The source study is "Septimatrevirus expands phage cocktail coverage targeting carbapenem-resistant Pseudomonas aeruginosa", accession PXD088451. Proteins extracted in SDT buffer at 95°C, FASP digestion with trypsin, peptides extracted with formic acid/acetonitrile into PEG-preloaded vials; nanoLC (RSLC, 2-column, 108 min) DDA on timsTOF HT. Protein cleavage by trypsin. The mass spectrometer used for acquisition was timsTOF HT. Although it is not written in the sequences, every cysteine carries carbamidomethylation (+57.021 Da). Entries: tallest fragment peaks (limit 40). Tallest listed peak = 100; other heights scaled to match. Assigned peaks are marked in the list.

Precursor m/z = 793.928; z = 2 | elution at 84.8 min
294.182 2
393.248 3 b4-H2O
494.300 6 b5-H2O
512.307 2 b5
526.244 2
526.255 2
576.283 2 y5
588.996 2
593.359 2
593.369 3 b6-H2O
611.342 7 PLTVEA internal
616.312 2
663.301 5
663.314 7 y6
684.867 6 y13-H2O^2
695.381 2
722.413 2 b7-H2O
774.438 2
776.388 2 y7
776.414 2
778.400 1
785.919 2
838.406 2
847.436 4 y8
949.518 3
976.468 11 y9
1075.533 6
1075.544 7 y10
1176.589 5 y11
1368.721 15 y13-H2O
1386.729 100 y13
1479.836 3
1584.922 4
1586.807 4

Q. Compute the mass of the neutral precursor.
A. Computed: 1585.841 Da. Method: (m/z − 1.00728) × 2.

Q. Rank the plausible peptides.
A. SLPLTVEAISAWDGK
Certainty: 99%
Could also be: none

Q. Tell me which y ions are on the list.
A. y5, y6, y7, y8, y9, y10, y11 and y13.

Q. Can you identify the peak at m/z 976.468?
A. It is y9 at m/z 976.468: the last 9 residues (EAISAWDGK), charge 1+.

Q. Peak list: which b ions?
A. b5.

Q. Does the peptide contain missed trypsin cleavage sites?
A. None present.